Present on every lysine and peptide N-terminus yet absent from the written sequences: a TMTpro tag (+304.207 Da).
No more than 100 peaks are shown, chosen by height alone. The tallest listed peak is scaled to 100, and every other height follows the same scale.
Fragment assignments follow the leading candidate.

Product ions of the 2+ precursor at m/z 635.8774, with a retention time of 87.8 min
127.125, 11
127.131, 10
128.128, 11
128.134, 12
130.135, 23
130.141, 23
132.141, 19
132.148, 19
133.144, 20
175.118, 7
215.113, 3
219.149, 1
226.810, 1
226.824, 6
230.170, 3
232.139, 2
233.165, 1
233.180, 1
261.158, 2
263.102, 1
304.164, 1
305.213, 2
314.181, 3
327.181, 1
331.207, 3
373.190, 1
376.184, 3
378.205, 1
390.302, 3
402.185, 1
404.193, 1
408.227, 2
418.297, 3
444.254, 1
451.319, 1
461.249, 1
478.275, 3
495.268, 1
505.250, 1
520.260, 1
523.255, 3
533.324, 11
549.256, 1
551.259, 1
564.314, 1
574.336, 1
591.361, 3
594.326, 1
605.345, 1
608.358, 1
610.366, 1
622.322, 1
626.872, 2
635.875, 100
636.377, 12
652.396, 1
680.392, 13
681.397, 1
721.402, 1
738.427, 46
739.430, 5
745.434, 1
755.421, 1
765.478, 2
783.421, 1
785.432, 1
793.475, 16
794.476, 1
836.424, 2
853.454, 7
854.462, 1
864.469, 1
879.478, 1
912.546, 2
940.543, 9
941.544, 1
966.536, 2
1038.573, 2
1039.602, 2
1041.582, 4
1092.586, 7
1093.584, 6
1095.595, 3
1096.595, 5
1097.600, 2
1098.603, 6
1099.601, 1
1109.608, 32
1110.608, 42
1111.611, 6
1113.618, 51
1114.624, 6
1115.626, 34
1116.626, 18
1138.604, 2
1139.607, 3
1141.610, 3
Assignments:
175.118,y1
232.139,y2
331.207,y3
478.275,y4
591.361,y5
738.427,y6
853.454,y7
418.297,b1
533.324,b2
680.392,b3
793.475,b4
940.543,b5
1039.602,b6
215.113,y2-NH3
314.181,y3-NH3
461.249,y4-NH3
574.336,y5-NH3
721.402,y6-NH3
836.424,y7-NH3
390.302,a1
652.396,a3
765.478,a4
912.546,a5
626.872,p-H2O++
635.875,p++
304.164,FVG internal
376.184,DFL internal
408.227,FLF internal
523.255,DFLF internal
305.213,cleaved tag
127.125,reporter ion
127.131,reporter ion
128.128,reporter ion
128.134,reporter ion
130.135,reporter ion
130.141,reporter ion
132.141,reporter ion
132.148,reporter ion
133.144,reporter ion
636.377,p++ isotope
681.397,b3 isotope
739.430,y6 isotope
794.476,b4 isotope
854.462,y7 isotope
941.544,b5 isotope
Interpretation: IDFLFVGR
Estimated confidence: favoured, 65%
Alternative assignments: IDFIFVGR (outside chance, 35%)
The I/L forms fit the peaks equally well.

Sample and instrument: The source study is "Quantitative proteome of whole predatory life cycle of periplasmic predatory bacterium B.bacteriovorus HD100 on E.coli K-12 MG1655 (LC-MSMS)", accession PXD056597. The sample under study is from Bdellovibrio bacteriovorus HD100. Proteins were cut into peptides with trypsin. MS instrument: Orbitrap Fusion Lumos.